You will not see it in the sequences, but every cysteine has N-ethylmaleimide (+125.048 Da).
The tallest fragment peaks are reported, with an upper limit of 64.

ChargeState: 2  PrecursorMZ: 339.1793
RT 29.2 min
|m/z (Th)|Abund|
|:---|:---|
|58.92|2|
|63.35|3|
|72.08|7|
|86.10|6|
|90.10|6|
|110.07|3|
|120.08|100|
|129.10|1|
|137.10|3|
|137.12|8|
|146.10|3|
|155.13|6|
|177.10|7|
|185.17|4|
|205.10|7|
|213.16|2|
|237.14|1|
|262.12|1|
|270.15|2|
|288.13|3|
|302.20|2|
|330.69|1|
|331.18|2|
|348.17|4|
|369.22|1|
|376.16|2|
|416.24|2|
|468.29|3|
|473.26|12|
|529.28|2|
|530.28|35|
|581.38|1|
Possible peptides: {"FGGGGFK[Label:13C(6)15N(2)]": "98%"}
PTMs: a heavy SILAC label on K7; Formula: C26[13C]6H44N6[15N]2O8; Monoisotopic mass: 676.3424 Da; Bonds covered: 5 of 6; Organism: Drosophila melanogaster; Measured neutral mass: 676.344 Da
Fragment matches:
120.08 → imm F
137.12 → y1-H2O
155.13 → y1
177.10 → a2
205.10 → b2
237.14 → y5++
262.12 → b3
302.20 → y2
348.17 → a5
376.16 → b5
416.24 → y4
473.26 → y5
530.28 → y6

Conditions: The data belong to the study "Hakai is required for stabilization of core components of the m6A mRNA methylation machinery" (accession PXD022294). Source organism: Drosophila melanogaster. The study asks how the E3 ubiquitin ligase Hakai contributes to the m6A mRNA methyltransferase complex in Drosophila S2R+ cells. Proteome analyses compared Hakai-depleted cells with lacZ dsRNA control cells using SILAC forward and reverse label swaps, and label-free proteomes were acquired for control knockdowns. Sample conditions: strain: S2R+; material: cells; silac mix: Hakai knockdown (heavy) vs lacZ control knockdown (light), forward. The protein sample was treated with trypsin for digestion. Mass spectrometer Q Exactive Plus, fragmentation HCD.